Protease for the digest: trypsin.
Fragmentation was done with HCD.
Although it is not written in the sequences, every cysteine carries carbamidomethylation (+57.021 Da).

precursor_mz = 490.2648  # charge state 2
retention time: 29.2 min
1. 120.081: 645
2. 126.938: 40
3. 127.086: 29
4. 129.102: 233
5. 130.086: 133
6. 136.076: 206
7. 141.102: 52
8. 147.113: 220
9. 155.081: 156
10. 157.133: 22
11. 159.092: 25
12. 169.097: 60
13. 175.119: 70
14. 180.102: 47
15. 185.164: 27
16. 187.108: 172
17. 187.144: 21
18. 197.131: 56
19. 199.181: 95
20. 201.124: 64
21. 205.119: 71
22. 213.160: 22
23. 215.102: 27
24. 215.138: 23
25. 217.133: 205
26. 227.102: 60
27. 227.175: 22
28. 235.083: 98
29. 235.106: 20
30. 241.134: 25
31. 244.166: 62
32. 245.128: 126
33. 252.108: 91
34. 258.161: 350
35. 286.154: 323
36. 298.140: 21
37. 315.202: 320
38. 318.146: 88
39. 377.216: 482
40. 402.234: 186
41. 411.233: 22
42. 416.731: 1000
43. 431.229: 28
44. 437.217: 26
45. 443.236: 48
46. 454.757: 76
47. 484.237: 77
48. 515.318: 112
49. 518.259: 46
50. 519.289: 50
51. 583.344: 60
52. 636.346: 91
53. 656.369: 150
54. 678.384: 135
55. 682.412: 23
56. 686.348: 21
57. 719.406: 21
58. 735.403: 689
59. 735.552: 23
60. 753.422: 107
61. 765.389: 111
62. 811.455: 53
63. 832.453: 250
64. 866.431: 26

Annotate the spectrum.
416.731  y8++
735.403  y7+
120.081  imm. F
258.161  y5++
315.202  y3+
832.453  y8+
129.102  y1-H2O+
147.113  y1+
136.076  imm. Y
217.133  a2+
402.234  y4+
155.081  int. PG
678.384  y6+
130.086  y1-NH3+
245.128  b2+
515.318  y5+
318.146  int. PGY
201.124  y2-NH3+
169.097  int. PA
141.102  int. PA-CO
518.259  int. PGYLS
127.086  int. PG-CO
431.229  int. PGYL

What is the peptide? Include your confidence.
{"FPGYLSPAK": "secure"}